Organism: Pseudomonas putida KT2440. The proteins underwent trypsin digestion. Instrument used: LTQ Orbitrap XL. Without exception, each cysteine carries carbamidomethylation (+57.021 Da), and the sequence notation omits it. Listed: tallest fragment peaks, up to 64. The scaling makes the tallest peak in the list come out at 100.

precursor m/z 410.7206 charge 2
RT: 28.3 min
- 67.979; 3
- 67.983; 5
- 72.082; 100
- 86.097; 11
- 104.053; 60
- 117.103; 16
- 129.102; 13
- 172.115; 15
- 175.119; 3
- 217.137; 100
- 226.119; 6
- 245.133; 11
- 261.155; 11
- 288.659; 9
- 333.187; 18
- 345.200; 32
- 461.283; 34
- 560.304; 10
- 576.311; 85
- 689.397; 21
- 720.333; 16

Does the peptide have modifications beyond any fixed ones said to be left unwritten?
Modifications to report: none.

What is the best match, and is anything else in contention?
MLDKASR (secure)

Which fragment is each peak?
y1 +R: 175.119
y3 +AS: 333.187
y4 +K: 461.283
y5 +D: 576.311
y5^2: 288.659
y6 +L: 689.397
y6^2: 345.200
b2 +ML: 245.133
a2: 217.137
immonium L/I: 86.097
immonium M: 104.053

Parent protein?
Major outer membrane lipoprotein (oprI, Q88KG8), residues 76 to 82.